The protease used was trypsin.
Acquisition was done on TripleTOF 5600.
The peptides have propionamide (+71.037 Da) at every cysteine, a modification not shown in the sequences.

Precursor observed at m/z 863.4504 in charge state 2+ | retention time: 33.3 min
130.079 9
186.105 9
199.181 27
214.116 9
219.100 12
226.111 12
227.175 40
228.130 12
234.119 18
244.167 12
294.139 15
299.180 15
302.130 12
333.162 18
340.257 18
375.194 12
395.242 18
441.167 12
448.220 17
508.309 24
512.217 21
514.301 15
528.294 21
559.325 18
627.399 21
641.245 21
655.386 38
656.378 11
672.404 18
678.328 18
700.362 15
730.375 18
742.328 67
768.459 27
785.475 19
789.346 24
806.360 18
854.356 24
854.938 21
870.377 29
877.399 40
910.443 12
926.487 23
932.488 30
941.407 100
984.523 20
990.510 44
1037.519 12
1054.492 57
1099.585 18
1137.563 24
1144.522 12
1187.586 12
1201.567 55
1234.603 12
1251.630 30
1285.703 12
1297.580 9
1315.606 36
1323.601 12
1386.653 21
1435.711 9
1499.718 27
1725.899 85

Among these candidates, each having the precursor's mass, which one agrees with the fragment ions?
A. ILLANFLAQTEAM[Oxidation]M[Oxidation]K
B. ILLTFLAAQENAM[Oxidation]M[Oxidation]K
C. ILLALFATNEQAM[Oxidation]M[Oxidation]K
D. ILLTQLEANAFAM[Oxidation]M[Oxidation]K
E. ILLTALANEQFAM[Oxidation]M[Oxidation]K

Pick A, ILLANFLAQTEAM[Oxidation]M[Oxidation]K.

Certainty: very strong
Peak labels: 199.181 is a2, 227.175 is b2, 340.257 is b3, 448.220 is y4-CH4SO, 508.309 is b5-NH3, 512.217 is y4, 655.386 is b6-NH3, 672.404 is b6, 768.459 is b7-NH3, 854.938 is p-NH3++, 870.377 is y7, 941.407 is y8, 1054.492 is y9, 1137.563 is y10-CH4SO, 1201.567 is y10, 1285.703 is b12, 1297.580 is y11-H2O, 1315.606 is y11, 1386.653 is y12, 1499.718 is y13, 1725.899 is p